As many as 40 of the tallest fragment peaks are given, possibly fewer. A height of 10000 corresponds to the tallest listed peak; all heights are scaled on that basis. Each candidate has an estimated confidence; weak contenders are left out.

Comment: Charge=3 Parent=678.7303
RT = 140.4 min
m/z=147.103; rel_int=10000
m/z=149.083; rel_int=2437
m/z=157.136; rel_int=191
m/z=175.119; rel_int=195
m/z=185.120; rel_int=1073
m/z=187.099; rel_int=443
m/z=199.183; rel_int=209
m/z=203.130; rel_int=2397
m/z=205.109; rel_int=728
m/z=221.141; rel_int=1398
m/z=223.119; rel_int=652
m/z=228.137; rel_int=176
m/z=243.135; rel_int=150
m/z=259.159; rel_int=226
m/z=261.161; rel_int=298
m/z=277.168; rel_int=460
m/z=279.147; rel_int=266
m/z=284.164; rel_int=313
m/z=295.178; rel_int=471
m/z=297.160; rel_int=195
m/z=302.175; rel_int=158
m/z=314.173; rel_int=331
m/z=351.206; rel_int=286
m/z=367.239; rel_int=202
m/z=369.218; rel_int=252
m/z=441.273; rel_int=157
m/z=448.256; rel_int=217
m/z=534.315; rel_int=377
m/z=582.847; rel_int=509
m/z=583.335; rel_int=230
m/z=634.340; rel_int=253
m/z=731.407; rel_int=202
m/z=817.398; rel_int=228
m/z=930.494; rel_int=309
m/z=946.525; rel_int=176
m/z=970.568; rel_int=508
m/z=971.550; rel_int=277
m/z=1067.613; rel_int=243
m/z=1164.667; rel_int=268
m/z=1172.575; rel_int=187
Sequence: STIINLLDPPPEVSALINK [90%]
Formula: C92H156N22O29; Monoisotopic mass: 2033.1409 Da; Backbone bonds with an ion: 5 of 18; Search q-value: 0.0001; Protein match: Phosphatidylinositol 4-kinase alpha (PI4KA, P42356); Organism: Homo sapiens; Precursor neutral mass: 2033.169 Da; Order not shown by the fragments: S1-I3, I4-D8, P11-I17, N18-K19
Ions assigned:
- y2 +NK, 261.16
- y9, 970.57
- y10 +P, 1067.61
- y10(2+), 534.32
- y11 +P, 1164.67
- y11(2+), 582.85
- b3 +STI, 302.18
- b3-H2O, 284.16

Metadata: Species: Homo sapiens. Sample conditions: strain: HK-2; material: cells. The protease here was trypsin. Measured on Q Exactive (HCD).